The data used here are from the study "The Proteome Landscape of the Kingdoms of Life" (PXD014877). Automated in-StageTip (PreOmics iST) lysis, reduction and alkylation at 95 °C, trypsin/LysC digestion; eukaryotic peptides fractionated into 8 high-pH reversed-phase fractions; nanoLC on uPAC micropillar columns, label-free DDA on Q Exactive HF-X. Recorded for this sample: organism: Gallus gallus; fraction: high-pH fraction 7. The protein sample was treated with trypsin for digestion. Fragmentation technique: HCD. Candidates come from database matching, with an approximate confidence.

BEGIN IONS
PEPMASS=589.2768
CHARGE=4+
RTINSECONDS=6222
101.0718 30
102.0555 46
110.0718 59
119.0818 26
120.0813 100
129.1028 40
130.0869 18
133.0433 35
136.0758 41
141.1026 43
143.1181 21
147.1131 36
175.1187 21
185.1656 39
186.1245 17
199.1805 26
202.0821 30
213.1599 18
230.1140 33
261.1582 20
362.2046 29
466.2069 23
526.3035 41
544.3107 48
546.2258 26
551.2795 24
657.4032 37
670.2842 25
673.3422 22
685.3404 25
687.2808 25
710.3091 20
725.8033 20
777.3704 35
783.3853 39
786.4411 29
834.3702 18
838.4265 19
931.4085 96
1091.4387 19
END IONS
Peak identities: y1 = 147.1131 | y5 = 687.2808 | y6 = 834.3702 | y7 = 931.4085 | y7^2 = 466.2069 | y8 = 1091.4387 | y8^2 = 546.2258 | y10^2 = 670.2842 | b5 = 544.3107 | b6 = 657.4032 | b7 = 786.4411 | y1-H2O = 129.1028 | y1-NH3 = 130.0869 | y11-NH3^2 = 725.8033 | b5-H2O = 526.3035 | internal-TQ = 230.1140 | immonium Q = 101.0718 | immonium E = 102.0555 | immonium H = 110.0718 | immonium F = 120.0813 | immonium C(cam) = 133.0433
Proposed peptide: K[Carbamidomethyl]VTGTLETQFTC[Carbamidomethyl]PFC[Carbamidomethyl]NHEK (confidence 55%) or [Carbamidomethyl]-KVTGTLETQFTC[Carbamidomethyl]PFC[Carbamidomethyl]NHEK (confidence 30%)
Localization is not certain.
Source protein: Transcription elongation factor 1 homolog (ELOF1, A0A8V0XIL4)
Residues: 25-43